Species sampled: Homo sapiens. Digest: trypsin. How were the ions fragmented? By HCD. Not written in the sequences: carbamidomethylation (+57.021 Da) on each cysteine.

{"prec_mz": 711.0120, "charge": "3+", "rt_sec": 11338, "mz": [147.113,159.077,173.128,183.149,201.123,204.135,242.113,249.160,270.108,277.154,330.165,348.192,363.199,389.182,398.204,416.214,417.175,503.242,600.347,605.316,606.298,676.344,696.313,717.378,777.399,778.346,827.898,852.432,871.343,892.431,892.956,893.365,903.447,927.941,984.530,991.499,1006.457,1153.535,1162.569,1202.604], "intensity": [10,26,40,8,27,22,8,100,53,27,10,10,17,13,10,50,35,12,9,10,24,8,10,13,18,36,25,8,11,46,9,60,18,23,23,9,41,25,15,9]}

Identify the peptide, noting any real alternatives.
YIAEPSMHSMPAVTLSPN(+0.98)GK - 0.99

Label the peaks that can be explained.
y1 = 147.113, y2 = 204.135, a2 = 249.160, PN(+0.98)G internal = 270.108, b2 = 277.154, b3 = 348.192, y4-H2O = 398.204, y4 = 416.214, y5 = 503.242, y7 = 717.378, y16^2 = 827.898, y18^2 = 927.941, y10 = 984.530, y12 = 1202.604

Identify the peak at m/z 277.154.
mz=277.154; ion=b2; description=the first 2 residues (YI), charge 1+